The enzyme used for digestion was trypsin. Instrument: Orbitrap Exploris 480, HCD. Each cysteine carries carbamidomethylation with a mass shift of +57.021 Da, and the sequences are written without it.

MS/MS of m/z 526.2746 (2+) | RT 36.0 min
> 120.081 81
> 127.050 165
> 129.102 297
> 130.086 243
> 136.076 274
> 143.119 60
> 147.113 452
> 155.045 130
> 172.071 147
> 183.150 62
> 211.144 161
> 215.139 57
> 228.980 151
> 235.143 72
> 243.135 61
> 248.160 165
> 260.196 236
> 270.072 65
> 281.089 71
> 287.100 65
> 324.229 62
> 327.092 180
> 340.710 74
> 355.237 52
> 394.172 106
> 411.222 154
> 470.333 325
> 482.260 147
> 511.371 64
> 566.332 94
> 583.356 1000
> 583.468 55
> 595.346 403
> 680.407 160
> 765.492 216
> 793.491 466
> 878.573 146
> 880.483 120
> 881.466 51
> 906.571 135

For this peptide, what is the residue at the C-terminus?
Lysine, written K.

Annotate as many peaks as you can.
y1 = 147.113, y2 = 248.160, y3 = 411.222, y4 = 482.260, y5 = 595.346, y8 = 880.483, b2 = 172.071, b3 = 287.100, y1-H2O = 129.102, y1-NH3 = 130.086, b2-NH3 = 155.045, b3-NH3 = 270.072, b4-NH3 = 327.092, internal GILA = 355.237, imm(Y) = 136.076

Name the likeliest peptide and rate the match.
GNDGILAYTK [very high, 99%]

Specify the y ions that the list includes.
y1, y2, y3, y4, y5 and y8.

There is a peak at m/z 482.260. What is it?
That's y4 at m/z 482.260, in other words the last 4 residues (AYTK), charge 1+.

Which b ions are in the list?
b2 and b3.

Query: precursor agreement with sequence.
Computed m/z 526.2746, giving +0.1 ppm error.